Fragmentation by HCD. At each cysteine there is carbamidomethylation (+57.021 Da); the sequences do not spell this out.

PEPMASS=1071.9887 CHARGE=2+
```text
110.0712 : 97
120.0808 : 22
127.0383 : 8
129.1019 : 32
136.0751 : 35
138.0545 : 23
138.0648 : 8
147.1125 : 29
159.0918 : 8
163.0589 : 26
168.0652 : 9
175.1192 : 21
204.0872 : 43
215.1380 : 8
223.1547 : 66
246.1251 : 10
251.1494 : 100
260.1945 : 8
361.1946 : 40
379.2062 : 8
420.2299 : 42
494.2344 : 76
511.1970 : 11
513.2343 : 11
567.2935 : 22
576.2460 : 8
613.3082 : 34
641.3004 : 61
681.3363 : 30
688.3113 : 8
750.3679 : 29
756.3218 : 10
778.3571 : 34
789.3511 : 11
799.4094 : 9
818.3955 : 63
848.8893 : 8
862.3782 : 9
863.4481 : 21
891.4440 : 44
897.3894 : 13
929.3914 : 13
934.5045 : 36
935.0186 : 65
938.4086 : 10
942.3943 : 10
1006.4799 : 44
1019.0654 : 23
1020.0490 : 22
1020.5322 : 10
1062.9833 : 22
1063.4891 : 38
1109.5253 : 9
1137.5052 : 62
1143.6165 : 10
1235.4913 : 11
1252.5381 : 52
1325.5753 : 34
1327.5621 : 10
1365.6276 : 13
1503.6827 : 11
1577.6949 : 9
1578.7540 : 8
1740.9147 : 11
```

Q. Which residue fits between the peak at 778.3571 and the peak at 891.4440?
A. A difference of 113.0869 is observed; it matches leucine or isoleucine (L/I), residue mass 113.0841.

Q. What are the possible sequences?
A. HLQDFHLN[Deamidated]GFDHNFCLK [99%]

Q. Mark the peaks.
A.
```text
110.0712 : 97 imm. H
120.0808 : 22 imm. F
127.0383 : 8 ?
129.1019 : 32 y1-H2O
136.0751 : 35 ?
138.0545 : 23 ?
138.0648 : 8 ?
147.1125 : 29 y1
159.0918 : 8 ?
163.0589 : 26 ?
168.0652 : 9 ?
175.1192 : 21 ?
204.0872 : 43 ?
215.1380 : 8 ?
223.1547 : 66 a2
246.1251 : 10 ?
251.1494 : 100 b2
260.1945 : 8 y2
361.1946 : 40 b3-H2O
379.2062 : 8 b3
420.2299 : 42 y3
494.2344 : 76 b4
511.1970 : 11 ?
513.2343 : 11 ?
567.2935 : 22 y4
576.2460 : 8 ?
613.3082 : 34 a5
641.3004 : 61 b5
681.3363 : 30 y5
688.3113 : 8 ?
750.3679 : 29 a6
756.3218 : 10 ?
778.3571 : 34 b6
789.3511 : 11 ?
799.4094 : 9 ?
818.3955 : 63 y6
848.8893 : 8 ?
862.3782 : 9 b14 2+
863.4481 : 21 a7
891.4440 : 44 b7
897.3894 : 13 ?
929.3914 : 13 ?
934.5045 : 36 ?
935.0186 : 65 ?
938.4086 : 10 y15-NH3 2+
942.3943 : 10 b15 2+
1006.4799 : 44 b8
1019.0654 : 23 ?
1020.0490 : 22 ?
1020.5322 : 10 ?
1062.9833 : 22 parent-H2O 2+
1063.4891 : 38 b9
1109.5253 : 9 ?
1137.5052 : 62 y9
1143.6165 : 10 ?
1235.4913 : 11 ?
1252.5381 : 52 y10
1325.5753 : 34 b11
1327.5621 : 10 ?
1365.6276 : 13 y11
1503.6827 : 11 ?
1577.6949 : 9 ?
1578.7540 : 8 ?
1740.9147 : 11 ?
```